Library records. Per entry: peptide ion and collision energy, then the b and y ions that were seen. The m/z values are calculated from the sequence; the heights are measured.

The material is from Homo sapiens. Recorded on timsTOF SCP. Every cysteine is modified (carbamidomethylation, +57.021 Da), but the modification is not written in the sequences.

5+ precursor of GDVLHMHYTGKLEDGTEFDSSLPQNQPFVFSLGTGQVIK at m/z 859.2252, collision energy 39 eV
244.166 775 y4^2
544.345 491 y5
645.393 999 y6
702.414 689 y7
815.499 542 y8
902.531 525 y9
930.504 706 y17^2
942.433 749 b17^2
953.430 723 b8
1049.599 508 y10

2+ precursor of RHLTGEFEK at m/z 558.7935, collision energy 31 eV
276.155 607 y2
294.167 346 b2
407.251 497 b3
423.224 567 y3
508.299 331 b4
565.320 256 b5
609.288 874 y5
694.363 999 b6
710.336 477 y6
823.420 156 y7
841.432 422 b7
960.479 336 y8
970.474 542 b8

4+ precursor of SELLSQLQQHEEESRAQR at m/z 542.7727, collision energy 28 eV
217.082 378 b2
309.178 937 y5^2
330.166 119 b3
373.699 931 y6^2
438.220 536 y7^2
443.250 316 b4
502.741 999 y8^2
530.282 604 b5
571.271 491 y9^2
635.300 587 y10^2
699.329 666 y11^2
755.871 564 y12^2
819.884 576 b14^2
819.901 395 y13^2
863.417 598 y14^2
875.433 265 y7

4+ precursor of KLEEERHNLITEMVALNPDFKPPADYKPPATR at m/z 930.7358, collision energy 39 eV
416.737 162 y7^2
444.257 401 y4
518.762 844 b8^2
541.309 999 y5
606.822 795 y11^2
631.846 211 b10^2
746.891 401 b12^2
812.412 950 b13^2
832.468 739 y7
850.444 851 y15^2
861.946 879 b14^2
897.464 767 b15^2
907.465 943 y16^2
954.006 401 b16^2
964.007 549 y17^2
1011.028 549 b17^2
1117.068 668 b19^2
1149.601 464 b9
1179.102 703 y21^2
1190.602 570 b20^2
1212.637 429 y11

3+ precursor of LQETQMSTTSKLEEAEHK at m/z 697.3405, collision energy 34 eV
242.150 836 b2
371.193 836 b3
484.251 474 y4
613.294 215 y5
680.341 913 y12^2
745.861 999 y13^2
809.891 344 y14^2
860.415 207 y15^2
924.936 379 y16^2

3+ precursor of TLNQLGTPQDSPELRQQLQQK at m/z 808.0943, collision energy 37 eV
329.182 753 b3
457.241 868 b4
516.314 188 y4
570.325 622 b5
634.359 540 y10^2
677.875 999 y11^2
728.394 606 b7
772.431 156 y6
847.945 729 y14^2
898.469 934 y15^2
926.979 827 y16^2
928.532 410 y7
983.521 827 y17^2
1047.551 925 y18^2
1104.572 753 y19^2

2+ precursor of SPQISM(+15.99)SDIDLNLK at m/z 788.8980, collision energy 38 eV
313.151 624 b3
374.240 632 y3
426.235 999 b4
487.324 536 y4
513.267 925 b5
602.351 595 y5
660.302 294 b6
715.435 360 y6
830.462 176 y7
862.361 73 b8
917.494 242 y8
1090.472 529 b10
1151.561 294 y10
1264.645 162 y11

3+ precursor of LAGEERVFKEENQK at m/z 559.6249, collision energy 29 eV
378.206 775 b7^2
389.214 427 y3
500.235 376 b5
518.257 543 y4
647.299 478 y5
653.841 739 y10^2
718.362 594 y11^2
746.873 999 y12^2
775.394 145 y6
782.392 919 y13^2
902.473 239 b8
922.463 507 y7

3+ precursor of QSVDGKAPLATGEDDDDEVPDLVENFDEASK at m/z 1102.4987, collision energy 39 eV
305.182 875 y3
430.193 834 b4
434.225 297 y4
549.251 636 y5
682.322 982 y12^2
686.347 941 b7
696.320 611 y6
731.857 908 y13^2
796.378 264 y14^2
810.363 603 y7
896.484 619 b9
922.395 941 b18^2
939.405 223 y8
971.929 999 b19^2
1020.456 834 b20^2
1038.474 883 y9
1068.568 553 b11
1151.558 405 y10
1363.638 595 y12
1379.122 528 b26^2